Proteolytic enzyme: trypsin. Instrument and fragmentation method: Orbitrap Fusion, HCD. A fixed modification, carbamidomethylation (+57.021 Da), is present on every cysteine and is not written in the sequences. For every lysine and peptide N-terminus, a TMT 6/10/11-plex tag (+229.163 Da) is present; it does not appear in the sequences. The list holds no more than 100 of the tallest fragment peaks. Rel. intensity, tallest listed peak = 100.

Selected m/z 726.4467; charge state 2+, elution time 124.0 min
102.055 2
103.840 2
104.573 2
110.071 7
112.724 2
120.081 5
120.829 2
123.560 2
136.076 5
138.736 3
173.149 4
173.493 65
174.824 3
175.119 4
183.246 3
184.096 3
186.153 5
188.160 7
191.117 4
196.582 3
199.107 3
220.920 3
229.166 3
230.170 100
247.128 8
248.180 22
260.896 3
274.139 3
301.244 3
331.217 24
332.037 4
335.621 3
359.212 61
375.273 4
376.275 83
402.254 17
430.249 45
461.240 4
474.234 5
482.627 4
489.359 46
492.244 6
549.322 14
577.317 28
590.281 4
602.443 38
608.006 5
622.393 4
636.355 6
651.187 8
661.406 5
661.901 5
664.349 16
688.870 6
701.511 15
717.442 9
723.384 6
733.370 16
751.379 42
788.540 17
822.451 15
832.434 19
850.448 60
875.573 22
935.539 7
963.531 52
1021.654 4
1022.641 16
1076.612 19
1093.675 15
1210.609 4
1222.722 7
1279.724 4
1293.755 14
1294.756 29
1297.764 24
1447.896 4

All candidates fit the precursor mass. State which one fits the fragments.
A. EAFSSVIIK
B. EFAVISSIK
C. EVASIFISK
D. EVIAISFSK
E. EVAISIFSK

A, which is EAFSSVIIK.

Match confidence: 0.99
Labelled peaks: {"230.170": "whole tag", "376.275": "y1", "359.212": "b1", "850.448": "b6", "963.531": "b7", "489.359": "y2", "430.249": "b2", "751.379": "b5", "602.443": "y3", "577.317": "b3", "331.217": "a1", "875.573": "y6", "1076.612": "b8", "832.434": "b6-H2O", "788.540": "y5", "402.254": "a2", "733.370": "b5-H2O", "664.349": "b4", "1022.641": "y7", "1093.675": "y8", "701.511": "y4", "822.451": "a6", "549.322": "a3", "717.442": "p-H2O^2+", "935.539": "a7", "636.355": "a4", "723.384": "a5", "120.081": "imm. F", "274.139": "int(SSV)", "102.055": "imm. E"}